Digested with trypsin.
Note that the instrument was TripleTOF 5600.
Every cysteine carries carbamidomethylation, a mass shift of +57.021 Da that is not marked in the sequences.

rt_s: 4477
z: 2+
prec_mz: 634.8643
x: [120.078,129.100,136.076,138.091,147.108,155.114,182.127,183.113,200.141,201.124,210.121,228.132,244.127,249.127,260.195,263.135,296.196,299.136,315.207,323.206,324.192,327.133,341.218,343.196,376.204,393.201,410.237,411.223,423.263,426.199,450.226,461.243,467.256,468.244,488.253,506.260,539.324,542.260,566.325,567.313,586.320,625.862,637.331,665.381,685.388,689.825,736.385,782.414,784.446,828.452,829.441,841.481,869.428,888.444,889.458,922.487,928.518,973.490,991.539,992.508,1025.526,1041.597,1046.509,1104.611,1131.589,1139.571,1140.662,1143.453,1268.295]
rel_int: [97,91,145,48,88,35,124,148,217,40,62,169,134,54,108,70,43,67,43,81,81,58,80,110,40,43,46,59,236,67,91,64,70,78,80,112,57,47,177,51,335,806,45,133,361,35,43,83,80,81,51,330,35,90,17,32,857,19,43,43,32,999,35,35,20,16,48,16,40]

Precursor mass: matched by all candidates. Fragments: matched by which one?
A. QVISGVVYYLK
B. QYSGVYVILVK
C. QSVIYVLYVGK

Selected: A, QVISGVVYYLK. For the b and y ions, the match counts are 12 for A, 1 for B and 2 for C.

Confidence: 0.99
Labelled peaks: 260.195 = y2 | 423.263 = y3 | 586.320 = y4 | 685.388 = y5 | 343.196 = y5++ | 784.446 = y6 | 841.481 = y7 | 928.518 = y8 | 1041.597 = y9 | 1140.662 = y10 | 228.132 = b2 | 341.218 = b3 | 129.100 = y1-H2O | 210.121 = b2-H2O | 323.206 = b3-H2O | 324.192 = b3-NH3 | 410.237 = b4-H2O | 411.223 = b4-NH3 | 467.256 = b5-H2O | 468.244 = b5-NH3 | 566.325 = b6-H2O | 567.313 = b6-NH3 | 828.452 = b8-H2O | 829.441 = b8-NH3 | 991.539 = b9-H2O | 992.508 = b9-NH3 | 1104.611 = b10-H2O | 200.141 = a2 | 625.862 = precursor-H2O++ | 183.113 = internal-IS-H2O | 201.124 = internal-IS | 244.127 = internal-SGV | 299.136 = internal-YY-CO | 327.133 = internal-YY | 426.199 = internal-VYY | 136.076 = immonium Y